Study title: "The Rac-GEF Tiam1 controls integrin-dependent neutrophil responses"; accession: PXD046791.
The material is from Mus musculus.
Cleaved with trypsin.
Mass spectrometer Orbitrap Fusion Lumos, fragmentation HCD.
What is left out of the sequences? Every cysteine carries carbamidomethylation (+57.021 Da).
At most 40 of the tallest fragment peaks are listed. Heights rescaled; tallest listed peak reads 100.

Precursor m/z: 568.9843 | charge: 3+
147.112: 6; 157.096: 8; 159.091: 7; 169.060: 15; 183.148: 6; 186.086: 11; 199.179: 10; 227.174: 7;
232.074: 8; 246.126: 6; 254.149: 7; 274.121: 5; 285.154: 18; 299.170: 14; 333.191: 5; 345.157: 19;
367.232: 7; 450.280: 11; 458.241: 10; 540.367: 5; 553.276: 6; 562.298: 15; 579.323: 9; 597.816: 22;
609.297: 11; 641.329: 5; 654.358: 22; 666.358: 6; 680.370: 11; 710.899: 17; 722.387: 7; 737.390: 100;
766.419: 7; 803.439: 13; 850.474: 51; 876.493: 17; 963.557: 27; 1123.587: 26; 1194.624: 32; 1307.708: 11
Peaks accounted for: 147.112 -> y1, 450.280 -> y3, 579.323 -> y4, 680.370 -> y5, 737.390 -> y6, 850.474 -> y7, 963.557 -> y8, 1123.587 -> y9, 562.298 -> y9(2+), 1194.624 -> y10, 597.816 -> y10(2+), 1307.708 -> y11, 654.358 -> y11(2+), 710.899 -> y12(2+), 803.439 -> y14(2+), 157.096 -> b2, 285.154 -> b3, 766.419 -> y13-NH3(2+), 186.086 -> internal GQ, 199.179 -> internal LL-CO, 227.174 -> internal LL, 232.074 -> internal AC, 246.126 -> internal CL-CO, 274.121 -> internal CL, 299.170 -> internal GQL, 345.157 -> internal LAC, 458.241 -> internal LLAC
Ranked matches:
1. VGQLLACLIGTQ[+0.9840]FRK | 99%
Formula: C76H129N21O21S | Precursor error: -4.8 ppm | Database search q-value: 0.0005 | From protein: Myeloperoxidase (Mpo, P11247) | Protein positions: 631-645 | Residues whose order the peaks leave open: F13-R14